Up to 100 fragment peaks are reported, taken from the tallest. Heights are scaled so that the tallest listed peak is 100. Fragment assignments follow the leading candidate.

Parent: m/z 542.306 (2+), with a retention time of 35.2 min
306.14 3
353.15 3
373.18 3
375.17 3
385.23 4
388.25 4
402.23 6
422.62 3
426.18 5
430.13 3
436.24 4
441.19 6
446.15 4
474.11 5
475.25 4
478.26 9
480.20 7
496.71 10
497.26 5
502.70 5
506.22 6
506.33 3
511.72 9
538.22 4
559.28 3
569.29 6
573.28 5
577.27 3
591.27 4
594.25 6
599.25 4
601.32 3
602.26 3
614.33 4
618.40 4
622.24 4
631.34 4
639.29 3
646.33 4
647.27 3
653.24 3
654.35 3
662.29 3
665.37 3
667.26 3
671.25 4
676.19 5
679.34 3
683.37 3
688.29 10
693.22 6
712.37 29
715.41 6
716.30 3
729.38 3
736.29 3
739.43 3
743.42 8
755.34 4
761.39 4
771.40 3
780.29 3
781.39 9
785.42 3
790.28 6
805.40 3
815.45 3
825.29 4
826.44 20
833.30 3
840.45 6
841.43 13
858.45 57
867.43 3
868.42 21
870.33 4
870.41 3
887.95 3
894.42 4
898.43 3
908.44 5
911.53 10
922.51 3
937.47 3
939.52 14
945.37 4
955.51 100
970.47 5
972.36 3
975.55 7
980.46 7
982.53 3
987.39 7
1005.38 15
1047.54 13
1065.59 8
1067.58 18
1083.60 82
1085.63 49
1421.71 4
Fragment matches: 402.23 -> y4; 743.42 -> y7; 858.45 -> y8; 955.51 -> y9; 478.26 -> y9++; 569.29 -> b5; 840.45 -> b8; 841.43 -> y8-NH3; 1083.60 -> parent; 441.19 -> internal PDID
Putative IDs: {"KPDIDITGPK": "98%"}
Modified residues: none
Theoretical neutral mass: 1082.5972 Da
Bond coverage: 6 of 9
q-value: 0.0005
Protein: Neuroblast differentiation-associated protein AHNAK (AHNAK, Q09666)
Residues: 3375-3384
Organism: Homo sapiens
Measured neutral mass: 1082.597 Da
Order taken from the database: I4-D5, T7-G8, P9-K10

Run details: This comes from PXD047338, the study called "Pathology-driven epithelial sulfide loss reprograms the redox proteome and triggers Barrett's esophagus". Material from Homo sapiens was analysed. Experimental condition: material: esophageal biopsy. Cleavage enzyme: trypsin. The instrument in this experiment was timsTOF Pro 2.